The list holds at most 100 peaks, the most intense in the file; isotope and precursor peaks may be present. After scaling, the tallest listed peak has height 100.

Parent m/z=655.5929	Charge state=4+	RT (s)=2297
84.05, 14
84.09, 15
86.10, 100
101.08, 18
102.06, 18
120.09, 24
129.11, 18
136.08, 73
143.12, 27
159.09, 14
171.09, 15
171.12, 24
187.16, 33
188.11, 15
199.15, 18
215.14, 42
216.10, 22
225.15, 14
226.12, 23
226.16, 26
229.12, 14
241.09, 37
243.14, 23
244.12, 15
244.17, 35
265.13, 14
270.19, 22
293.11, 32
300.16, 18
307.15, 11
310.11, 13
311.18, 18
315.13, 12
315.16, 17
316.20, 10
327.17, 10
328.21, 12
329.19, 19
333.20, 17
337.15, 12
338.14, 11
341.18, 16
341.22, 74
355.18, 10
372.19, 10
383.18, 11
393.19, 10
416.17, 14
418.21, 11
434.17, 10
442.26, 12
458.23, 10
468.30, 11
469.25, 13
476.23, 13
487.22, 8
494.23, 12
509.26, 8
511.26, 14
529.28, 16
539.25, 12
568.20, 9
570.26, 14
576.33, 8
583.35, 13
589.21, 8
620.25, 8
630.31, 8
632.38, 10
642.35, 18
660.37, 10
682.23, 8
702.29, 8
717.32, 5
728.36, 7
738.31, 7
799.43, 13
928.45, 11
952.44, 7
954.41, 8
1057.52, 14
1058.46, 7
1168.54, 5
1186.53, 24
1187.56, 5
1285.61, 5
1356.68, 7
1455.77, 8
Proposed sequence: TLTSSGLYEIVVAVEEESENKPPK
Certainty: highly likely, 90%
Modified residues: none
Molecular formula: C115H187N27O42
Intensity explained: 11%
Bonds covered: 8 of 23
Precursor neutral mass: 2618.342 Da
Stretches of unproven order: T1-L7, Y8-V11, V14-E15, S18-E19, N20-K21, P22-K24
Fragment assignments:
| m/z | ion |
|---|---|
| 341.22 | y3 |
| 583.35 | y5 |
| 642.35 | b7-H2O |
| 660.37 | b7 |
| 728.36 | y13++ |
| 799.43 | y7 |
| 1057.52 | y9 |
| 1168.54 | y10-H2O |
| 1285.61 | y11 |
| 1356.68 | y12 |

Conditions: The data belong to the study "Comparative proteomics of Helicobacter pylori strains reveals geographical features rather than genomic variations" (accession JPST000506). The digestion used trypsin.